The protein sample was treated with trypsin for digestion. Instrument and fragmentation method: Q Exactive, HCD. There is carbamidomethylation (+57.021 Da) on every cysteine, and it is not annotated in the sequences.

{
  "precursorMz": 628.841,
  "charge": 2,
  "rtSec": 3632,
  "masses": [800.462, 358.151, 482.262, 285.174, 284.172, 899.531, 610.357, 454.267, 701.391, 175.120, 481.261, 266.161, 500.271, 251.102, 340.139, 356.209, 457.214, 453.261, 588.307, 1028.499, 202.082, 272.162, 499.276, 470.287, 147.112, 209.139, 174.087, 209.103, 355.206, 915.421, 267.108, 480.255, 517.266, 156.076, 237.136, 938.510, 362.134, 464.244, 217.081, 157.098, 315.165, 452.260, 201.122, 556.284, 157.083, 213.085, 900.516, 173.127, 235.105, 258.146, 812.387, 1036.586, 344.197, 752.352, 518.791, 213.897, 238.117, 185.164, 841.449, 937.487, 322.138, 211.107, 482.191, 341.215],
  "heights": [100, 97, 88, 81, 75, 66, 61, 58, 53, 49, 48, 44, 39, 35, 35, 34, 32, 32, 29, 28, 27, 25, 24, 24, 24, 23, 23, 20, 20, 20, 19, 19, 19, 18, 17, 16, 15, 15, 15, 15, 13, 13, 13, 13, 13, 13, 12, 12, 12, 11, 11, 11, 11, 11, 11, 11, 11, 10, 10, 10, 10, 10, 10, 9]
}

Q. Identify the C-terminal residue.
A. Residue: arginine (R).

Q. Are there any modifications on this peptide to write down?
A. No reportable modification.

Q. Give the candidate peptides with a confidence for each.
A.
- GYHVVLASASPR (secure, 99%)

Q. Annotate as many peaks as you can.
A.
175.120 y(1)
517.266 y(5)
588.307 y(6)
701.391 y(7)
800.462 y(8)
899.531 y(9)
1036.586 y(10)
518.791 y(10)++
358.151 b(3)
457.214 b(4)
556.284 b(5)
340.139 b(3)-H2O

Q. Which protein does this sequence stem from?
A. Acetylserotonin O-methyltransferase-like (Asmtl, A0A8I6AKB0), residues 12 to 23.

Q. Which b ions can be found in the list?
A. b3, b4 and b5.

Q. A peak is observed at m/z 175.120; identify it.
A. The peak at m/z 175.120 comes from y(1), that is, the last residue (R), charge 1+.

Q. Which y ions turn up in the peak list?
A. y1, y5, y6, y7, y8, y9 and y10.